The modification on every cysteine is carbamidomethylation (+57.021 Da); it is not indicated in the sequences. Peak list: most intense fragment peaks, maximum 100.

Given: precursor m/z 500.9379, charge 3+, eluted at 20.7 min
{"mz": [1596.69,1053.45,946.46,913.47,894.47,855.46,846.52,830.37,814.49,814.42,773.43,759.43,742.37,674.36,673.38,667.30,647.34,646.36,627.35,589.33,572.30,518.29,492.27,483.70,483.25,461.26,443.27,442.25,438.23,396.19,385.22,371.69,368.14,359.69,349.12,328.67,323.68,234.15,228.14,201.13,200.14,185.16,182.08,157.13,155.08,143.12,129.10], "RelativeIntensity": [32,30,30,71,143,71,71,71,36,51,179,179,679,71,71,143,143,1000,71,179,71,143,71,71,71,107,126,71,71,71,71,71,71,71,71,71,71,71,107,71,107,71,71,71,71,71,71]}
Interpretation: KALENADLGAGNLSK 99%
Modifications: none
Elemental formula: C63H109N19O23
Error: -1.7 ppm
Share of listed intensity explained: 56%
Bonds covered: 7 of 14
Source protein: 3-oxoacyl-[acyl-carrier-protein] synthase I, chloroplastic (LOC101491586, A0A1S2YHM9)
Protein positions: 140-154
Order taken from the database: K1-A2, L3-A6, G11-L13, S14-K15
Peak identities: 234.15 is y2; 518.29 is y5; 589.33 is y6; 646.36 is y7; 323.68 is y7^2; 759.43 is y8; 200.14 is b2; 627.35 is b6; 742.37 is b7; 371.69 is b7^2; 855.46 is b8; 492.27 is b10^2; 129.10 is y1-H2O; 572.30 is y6-NH3; 894.47 is b9-H2O; 483.25 is b10-H2O^2

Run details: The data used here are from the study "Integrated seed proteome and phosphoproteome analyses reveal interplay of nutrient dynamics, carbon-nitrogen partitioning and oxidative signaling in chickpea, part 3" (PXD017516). Sample origin: Cicer arietinum. Phosphoproteome study of chickpea seeds across three sequential developmental phases (nutrient synthesis, accumulation and utilization), spanning the photoheterotrophic developing seed to mature and germinating seeds. TiO2-enriched phosphopeptides from each phase were analysed in triplicate. The digest was prepared with trypsin. Mass spectrometer: TripleTOF 6600.